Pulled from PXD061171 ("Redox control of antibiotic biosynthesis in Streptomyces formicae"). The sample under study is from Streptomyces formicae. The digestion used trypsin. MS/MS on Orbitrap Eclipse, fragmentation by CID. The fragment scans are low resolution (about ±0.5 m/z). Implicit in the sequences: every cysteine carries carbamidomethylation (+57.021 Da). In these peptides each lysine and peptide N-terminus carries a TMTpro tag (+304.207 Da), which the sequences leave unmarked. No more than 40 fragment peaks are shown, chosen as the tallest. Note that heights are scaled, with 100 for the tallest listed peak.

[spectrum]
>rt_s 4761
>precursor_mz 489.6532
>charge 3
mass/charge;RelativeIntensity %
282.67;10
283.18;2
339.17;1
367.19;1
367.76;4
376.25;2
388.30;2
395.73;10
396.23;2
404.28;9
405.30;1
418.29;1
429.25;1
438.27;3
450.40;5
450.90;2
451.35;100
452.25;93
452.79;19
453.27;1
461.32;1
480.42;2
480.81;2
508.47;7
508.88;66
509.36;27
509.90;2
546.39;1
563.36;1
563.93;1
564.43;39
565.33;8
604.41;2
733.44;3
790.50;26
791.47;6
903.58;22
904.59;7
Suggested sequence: VTVEGLIK
P(correct): 0.99
Modifications: only the fixed ones
Theoretical neutral mass: 1465.9365 Da
Matched intensity: 62%
Protein match: DNA polymerase I (polA, A0A291Q672)
Protein positions: 623-630
Organism: Streptomyces formicae
Measured neutral mass: 1465.938 Da
Residues the ladder does not order: T2-E4
Explained peaks: 451.35 y1, 508.88 b7^2, 564.43 y2, 790.50 b5, 903.58 b6, 395.73 b5^2, 282.67 y2^2, 404.28 b1, 565.33 y2 13C, 904.59 b6 13C, 791.47 b5 13C, 733.44 b4, 405.30 b1 13C